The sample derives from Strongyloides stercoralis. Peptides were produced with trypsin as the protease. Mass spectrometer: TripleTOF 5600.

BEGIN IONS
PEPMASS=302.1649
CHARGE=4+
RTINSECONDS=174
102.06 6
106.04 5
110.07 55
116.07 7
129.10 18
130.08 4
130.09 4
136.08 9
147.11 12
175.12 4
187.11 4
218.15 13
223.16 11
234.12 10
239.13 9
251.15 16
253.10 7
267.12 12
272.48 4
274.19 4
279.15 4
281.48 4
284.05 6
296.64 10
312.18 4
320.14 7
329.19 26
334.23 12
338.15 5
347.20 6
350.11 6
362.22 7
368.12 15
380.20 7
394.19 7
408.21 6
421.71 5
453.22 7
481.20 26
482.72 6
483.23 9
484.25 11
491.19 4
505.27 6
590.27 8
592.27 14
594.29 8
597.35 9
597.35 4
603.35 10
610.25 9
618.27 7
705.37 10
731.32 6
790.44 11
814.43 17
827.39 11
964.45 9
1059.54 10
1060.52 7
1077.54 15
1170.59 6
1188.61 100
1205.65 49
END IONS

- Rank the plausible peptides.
  KLHDDLHEAK
Assignment confidence: very high
Alternatives: none found

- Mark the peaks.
  immonium H = 110.07; LHDD internal = 481.20; y3-18 = 329.19; y1-18 = 129.10; HDD internal = 368.12; y9 = 1077.54; b5-17 = 592.27; y2 = 218.15; y1 = 147.11; y7 = 827.39; y4 = 484.25; b5-17^2 = 296.64; b6-17 = 705.37; y8 = 964.45; b4-17^2 = 239.13; b3-17 = 362.22; y9-17 = 1060.52; y3 = 347.20; y8^2 = 482.72; immonium E = 102.06; HEA internal = 338.15; b7-17^2 = 421.71; y1-17 = 130.09